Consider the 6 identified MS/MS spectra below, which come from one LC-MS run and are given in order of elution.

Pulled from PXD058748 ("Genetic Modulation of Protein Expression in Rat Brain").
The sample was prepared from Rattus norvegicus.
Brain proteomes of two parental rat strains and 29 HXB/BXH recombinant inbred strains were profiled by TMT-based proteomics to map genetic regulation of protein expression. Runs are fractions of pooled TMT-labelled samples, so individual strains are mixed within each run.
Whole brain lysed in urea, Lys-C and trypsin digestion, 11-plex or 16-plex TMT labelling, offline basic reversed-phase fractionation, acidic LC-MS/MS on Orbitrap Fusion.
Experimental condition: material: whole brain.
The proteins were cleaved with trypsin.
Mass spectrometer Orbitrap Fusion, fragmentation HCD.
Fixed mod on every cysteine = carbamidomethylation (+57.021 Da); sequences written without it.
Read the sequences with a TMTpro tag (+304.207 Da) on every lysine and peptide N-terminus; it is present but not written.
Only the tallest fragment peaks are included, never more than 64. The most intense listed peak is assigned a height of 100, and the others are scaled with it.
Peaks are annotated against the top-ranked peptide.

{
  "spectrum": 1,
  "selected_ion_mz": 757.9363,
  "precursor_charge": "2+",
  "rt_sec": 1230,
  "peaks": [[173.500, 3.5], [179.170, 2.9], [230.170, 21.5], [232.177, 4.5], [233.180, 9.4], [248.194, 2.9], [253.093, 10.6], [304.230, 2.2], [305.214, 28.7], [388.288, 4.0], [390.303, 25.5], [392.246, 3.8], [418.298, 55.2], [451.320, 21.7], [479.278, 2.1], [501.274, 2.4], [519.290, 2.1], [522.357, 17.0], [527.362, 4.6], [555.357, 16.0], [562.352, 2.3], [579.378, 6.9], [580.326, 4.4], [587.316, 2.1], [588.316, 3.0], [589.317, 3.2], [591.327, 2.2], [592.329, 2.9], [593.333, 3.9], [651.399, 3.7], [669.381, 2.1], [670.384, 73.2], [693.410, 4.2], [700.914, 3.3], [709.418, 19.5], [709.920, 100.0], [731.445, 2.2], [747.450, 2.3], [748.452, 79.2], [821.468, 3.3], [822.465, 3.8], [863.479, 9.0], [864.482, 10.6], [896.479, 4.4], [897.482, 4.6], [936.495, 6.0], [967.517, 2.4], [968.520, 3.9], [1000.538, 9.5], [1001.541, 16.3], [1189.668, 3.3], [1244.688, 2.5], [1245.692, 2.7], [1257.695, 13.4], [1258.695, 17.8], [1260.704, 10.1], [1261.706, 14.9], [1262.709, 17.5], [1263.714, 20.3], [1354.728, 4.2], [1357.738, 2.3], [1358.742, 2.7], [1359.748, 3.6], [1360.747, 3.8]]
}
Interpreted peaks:
| m/z | ion |
|---|---|
| 305.214 | tag ion |
| 451.320 | y1 |
| 579.378 | y2 |
| 936.495 | b6 |
| 580.326 | b3 |
| 693.410 | b4 |
| 822.465 | y4 |
| 392.246 | b1 |
| 821.468 | b5 |
| 562.352 | y2-17 |
| 479.278 | b2 |
Candidate: SSTIQDQK (confidence 90%)
Elemental formula: C52[13C]14H113N13[15N]4O22
Calculated mass: 1513.8597 Da
Mass error: -1.1 ppm
Backbone bonds with an ion: 7 of 7
Protein match: Wiskott-Aldrich syndrome protein family member (Wasf2, Q5FWU0)
Species: Rattus norvegicus
Stretches of unproven order: none

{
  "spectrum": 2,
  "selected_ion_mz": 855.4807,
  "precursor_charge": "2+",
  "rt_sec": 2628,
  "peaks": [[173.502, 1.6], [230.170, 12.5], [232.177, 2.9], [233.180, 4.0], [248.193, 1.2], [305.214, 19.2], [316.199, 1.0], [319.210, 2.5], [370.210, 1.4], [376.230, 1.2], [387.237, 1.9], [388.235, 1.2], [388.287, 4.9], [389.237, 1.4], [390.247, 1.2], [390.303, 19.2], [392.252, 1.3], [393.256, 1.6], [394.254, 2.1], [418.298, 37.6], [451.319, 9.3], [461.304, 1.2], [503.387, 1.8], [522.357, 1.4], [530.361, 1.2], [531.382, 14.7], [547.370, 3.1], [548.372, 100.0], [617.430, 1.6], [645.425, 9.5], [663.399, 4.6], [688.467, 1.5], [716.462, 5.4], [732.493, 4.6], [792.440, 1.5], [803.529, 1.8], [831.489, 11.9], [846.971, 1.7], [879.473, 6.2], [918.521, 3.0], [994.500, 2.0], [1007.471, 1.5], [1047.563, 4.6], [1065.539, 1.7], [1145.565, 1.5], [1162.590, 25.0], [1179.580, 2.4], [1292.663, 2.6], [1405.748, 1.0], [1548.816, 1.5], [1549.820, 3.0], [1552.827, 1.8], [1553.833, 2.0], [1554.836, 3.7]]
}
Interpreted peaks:
| m/z | ion |
|---|---|
| 548.372 | y2 |
| 418.298 | b1 |
| 1162.590 | b8 |
| 305.214 | tag ion |
| 390.303 | a1 |
| 531.382 | b2 |
| 831.489 | b5 |
| 645.425 | b3 |
| 451.319 | y1 |
| 879.473 | y5 |
| 716.462 | b4 |
| 1047.563 | b7 |
| 663.399 | y3 |
| 918.521 | b6 |
| 1292.663 | y9 |
| 1179.580 | y8 |
| 994.500 | y6 |
| 503.387 | a2 |
| 1065.539 | y7 |
| 846.971 | p-17^2+ |
| 617.430 | a3 |
| 792.440 | y4 |
| 1145.565 | b8-17 |
| 688.467 | a4 |
| 530.361 | y2-18 |
Candidate: IINADSEDPK (confidence 99%)
Elemental formula: C62[13C]14H126N14[15N]4O25
Calculated mass: 1708.9493 Da
Mass error: -1.4 ppm
Backbone bonds with an ion: 9 of 9
Protein match: 26S proteasome regulatory subunit 7 (Psmc2, Q63347)
Species: Rattus norvegicus
Stretches of unproven order: none

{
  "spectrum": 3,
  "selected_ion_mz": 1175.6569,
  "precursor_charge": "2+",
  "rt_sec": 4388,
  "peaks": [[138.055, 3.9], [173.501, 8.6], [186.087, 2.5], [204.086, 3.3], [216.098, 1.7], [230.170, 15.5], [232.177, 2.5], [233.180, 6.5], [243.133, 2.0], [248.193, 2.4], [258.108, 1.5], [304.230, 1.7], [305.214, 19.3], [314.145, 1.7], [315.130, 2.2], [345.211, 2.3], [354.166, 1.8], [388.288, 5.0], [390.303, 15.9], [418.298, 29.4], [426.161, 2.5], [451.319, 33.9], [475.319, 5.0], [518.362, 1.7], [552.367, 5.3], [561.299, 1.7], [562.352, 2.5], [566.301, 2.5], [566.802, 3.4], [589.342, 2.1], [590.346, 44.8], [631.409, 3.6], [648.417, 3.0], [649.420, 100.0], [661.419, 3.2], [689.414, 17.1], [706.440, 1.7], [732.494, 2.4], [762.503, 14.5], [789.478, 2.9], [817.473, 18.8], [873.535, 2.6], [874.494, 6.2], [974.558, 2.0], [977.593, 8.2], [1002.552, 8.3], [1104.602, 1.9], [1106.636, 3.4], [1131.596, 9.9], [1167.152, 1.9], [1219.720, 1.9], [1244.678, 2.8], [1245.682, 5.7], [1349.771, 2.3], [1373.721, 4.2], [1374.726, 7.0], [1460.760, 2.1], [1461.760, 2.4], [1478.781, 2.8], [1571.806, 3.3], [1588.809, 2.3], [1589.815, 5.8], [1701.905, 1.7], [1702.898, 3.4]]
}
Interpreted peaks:
| m/z | ion |
|---|---|
| 649.420 | y3 |
| 590.346 | b3 |
| 451.319 | y1 |
| 418.298 | b1 |
| 305.214 | tag ion |
| 817.473 | b5 |
| 689.414 | b4 |
| 390.303 | a1 |
| 762.503 | y4 |
| 1131.596 | b8 |
| 1002.552 | b7 |
| 977.593 | y6 |
| 874.494 | b6 |
| 552.367 | y2 |
| 475.319 | b2 |
| 1373.721 | b10 |
| 631.409 | y3-18 |
| 1106.636 | y7 |
| 661.419 | a4 |
| 789.478 | a5 |
| 1244.678 | b9 |
| 873.535 | y5-17 |
| 562.352 | a3 |
| 186.087 | internal QG |
| 1461.760 | b11 isotope |
| 1588.809 | b12 |
| 315.130 | internal GQE |
| 1460.760 | b11 |
| 974.558 | a7 |
| 243.133 | internal EL |
| 1219.720 | y8 |
| 1167.152 | p-17^2+ |
| 314.145 | internal QGQ |
| 216.098 | internal SQ |
| 1701.905 | b13 |
| 258.108 | internal QE |
Candidate: IGDVQGQELESQLPTK (confidence 99%)
Elemental formula: C90[13C]14H174N22[15N]4O34
Calculated mass: 2349.3037 Da
Mass error: -1.9 ppm
Backbone bonds with an ion: 15 of 15
Protein match: Deubiquitinating protein VCPIP1 (Vcpip1, Q8CF97)
Species: Rattus norvegicus
Stretches of unproven order: none

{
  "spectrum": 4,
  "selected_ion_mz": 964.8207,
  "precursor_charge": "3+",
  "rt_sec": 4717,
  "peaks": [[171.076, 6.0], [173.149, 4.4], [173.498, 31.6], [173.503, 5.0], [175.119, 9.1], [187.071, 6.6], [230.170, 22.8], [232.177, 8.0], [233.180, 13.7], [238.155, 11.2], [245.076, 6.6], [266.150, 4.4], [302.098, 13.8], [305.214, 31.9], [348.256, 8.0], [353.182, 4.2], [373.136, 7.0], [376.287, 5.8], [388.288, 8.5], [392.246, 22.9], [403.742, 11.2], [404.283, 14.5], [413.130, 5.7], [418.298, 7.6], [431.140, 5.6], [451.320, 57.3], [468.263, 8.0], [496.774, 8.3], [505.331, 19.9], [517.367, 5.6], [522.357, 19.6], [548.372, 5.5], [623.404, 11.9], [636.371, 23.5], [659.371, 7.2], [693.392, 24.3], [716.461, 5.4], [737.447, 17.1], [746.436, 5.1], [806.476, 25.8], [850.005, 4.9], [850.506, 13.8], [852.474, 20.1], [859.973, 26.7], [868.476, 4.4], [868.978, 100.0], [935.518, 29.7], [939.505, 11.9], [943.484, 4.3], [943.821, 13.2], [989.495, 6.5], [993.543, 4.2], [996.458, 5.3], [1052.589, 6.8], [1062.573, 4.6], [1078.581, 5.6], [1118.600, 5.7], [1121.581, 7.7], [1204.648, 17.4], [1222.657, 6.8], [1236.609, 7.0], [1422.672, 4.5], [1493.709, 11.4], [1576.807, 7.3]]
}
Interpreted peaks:
| m/z | ion |
|---|---|
| 451.320 | y1 |
| 305.214 | tag ion |
| 935.518 | b6 |
| 806.476 | b5 |
| 693.392 | b4 |
| 636.371 | b3 |
| 392.246 | b1 |
| 852.474 | y5 |
| 505.331 | b2 |
| 522.357 | y2 |
| 737.447 | y4 |
| 302.098 | internal GED |
| 943.821 | p-64^3+ isotope |
| 623.404 | y3 |
| 939.505 | y6 |
| 1493.709 | b12 |
| 1121.581 | b8 |
| 373.136 | internal DEGA |
| 1236.609 | b9 |
| 1052.589 | y7 |
| 1222.657 | y9-64 |
| 431.140 | internal EGED |
| 1422.672 | b11 |
| 943.484 | p-64^3+ |
Candidate: SIMGLEGEDEGAISM(ox)LSDNTAK (confidence 99%)
Elemental formula: C108[13C]14H204N26[15N]4O45S2
Calculated mass: 2891.4389 Da
Mass error: +0.5 ppm
Backbone bonds with an ion: 17 of 21
Protein match: Sec1 family domain-containing protein 1 (Scfd1, Q62991)
Species: Rattus norvegicus
Stretches of unproven order: G7-E8, E10-G11, I13-M15

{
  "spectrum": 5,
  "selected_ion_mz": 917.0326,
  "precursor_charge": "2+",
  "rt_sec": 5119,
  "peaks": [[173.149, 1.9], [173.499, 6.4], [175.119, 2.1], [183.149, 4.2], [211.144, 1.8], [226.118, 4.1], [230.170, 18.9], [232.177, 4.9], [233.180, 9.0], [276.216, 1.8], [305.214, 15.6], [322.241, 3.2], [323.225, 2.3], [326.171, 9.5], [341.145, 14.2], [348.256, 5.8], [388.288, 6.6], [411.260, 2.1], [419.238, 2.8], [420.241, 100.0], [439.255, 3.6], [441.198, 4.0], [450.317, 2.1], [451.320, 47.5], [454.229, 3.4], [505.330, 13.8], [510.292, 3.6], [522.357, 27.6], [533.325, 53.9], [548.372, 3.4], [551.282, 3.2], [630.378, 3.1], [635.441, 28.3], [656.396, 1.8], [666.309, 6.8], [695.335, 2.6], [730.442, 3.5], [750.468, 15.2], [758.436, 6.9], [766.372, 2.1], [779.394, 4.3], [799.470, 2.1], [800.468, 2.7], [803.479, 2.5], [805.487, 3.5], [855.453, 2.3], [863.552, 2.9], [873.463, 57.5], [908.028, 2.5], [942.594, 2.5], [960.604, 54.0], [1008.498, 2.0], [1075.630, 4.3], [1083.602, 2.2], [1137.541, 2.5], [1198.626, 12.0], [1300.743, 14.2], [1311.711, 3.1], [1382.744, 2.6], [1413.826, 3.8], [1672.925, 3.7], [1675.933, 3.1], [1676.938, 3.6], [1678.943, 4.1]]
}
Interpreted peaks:
| m/z | ion |
|---|---|
| 420.241 | b1 |
| 873.463 | b5 |
| 960.604 | y6 |
| 533.325 | b2 |
| 451.320 | y1 |
| 635.441 | y3 |
| 522.357 | y2 |
| 305.214 | tag ion |
| 750.468 | y4 |
| 341.145 | internal PQD |
| 1300.743 | y9 |
| 505.330 | a2 |
| 1198.626 | b8 |
| 326.171 | internal DPL |
| 758.436 | b4 |
| 666.309 | internal PQDPLD |
| 1075.630 | y7 |
| 183.149 | internal LP-28 |
| 226.118 | internal PQ |
| 441.198 | internal DPLD |
| 1413.826 | y10 |
| 510.292 | internal PLDLA |
| 439.255 | internal PLDL |
| 730.442 | a4 |
| 454.229 | internal LPQD |
| 551.282 | internal PQDPL |
| 1311.711 | b9 |
| 630.378 | b3 |
| 863.552 | y5 |
| 1382.744 | b10 |
| 908.028 | p-18^2+ |
| 942.594 | y6-18 |
| 855.453 | b5-18 |
| 1083.602 | b7 |
| 211.144 | internal LP |
Candidate: DLPQDPLDLAK (confidence 99%)
Elemental formula: C70[13C]14H139N15[15N]4O25
Calculated mass: 1832.0541 Da
Mass error: -1.9 ppm
Backbone bonds with an ion: 10 of 10
Protein match: Evolutionarily conserved signaling intermediate in Toll pathway, mitochondrial (Ecsit, Q5XIC2)
Species: Rattus norvegicus
Stretches of unproven order: none

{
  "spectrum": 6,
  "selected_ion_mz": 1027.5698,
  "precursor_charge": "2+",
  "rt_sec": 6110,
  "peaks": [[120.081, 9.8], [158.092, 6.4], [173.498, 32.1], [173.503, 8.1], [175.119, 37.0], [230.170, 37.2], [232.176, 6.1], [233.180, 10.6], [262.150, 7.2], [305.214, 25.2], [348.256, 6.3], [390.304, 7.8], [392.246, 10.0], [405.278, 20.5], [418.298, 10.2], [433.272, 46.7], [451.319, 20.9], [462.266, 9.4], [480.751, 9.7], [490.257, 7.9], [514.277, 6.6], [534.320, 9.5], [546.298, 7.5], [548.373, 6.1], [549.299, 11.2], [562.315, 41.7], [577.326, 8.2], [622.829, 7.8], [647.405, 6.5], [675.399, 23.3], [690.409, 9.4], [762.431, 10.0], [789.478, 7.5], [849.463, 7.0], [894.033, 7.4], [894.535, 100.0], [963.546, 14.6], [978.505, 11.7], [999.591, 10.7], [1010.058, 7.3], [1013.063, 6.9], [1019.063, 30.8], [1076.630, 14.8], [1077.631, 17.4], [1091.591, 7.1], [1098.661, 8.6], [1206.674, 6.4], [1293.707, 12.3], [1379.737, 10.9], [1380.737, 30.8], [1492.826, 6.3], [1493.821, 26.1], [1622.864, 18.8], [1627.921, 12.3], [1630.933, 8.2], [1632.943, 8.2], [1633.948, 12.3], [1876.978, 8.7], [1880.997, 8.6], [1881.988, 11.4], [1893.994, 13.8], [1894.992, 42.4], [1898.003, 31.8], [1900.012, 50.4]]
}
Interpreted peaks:
| m/z | ion |
|---|---|
| 433.272 | b1 |
| 562.315 | b2 |
| 175.119 | y1 |
| 1019.063 | p-17^2+ |
| 305.214 | tag ion |
| 675.399 | b3 |
| 405.278 | a1 |
| 1077.631 | y10 isotope |
| 1076.630 | y10 |
| 963.546 | y9 |
| 978.505 | b6 |
| 549.299 | y5 |
| 1379.737 | y13 |
| 762.431 | b4 |
| 534.320 | a2 |
| 462.266 | y4 |
| 262.150 | y2 |
| 1091.591 | b7 |
| 849.463 | b5 |
| 647.405 | a3 |
| 158.092 | y1-17 |
| 1492.826 | y14 |
Candidate: QELSSELSTLLSSLSR (confidence 99%)
Elemental formula: C81[13C]7H153N21[15N]2O32
Calculated mass: 2053.1228 Da
Mass error: +1.1 ppm
Backbone bonds with an ion: 11 of 15
Protein match: Nucleoporin NUP188 (Nup188, F1LRC6)
Species: Rattus norvegicus
Stretches of unproven order: S8-L11, S13-L14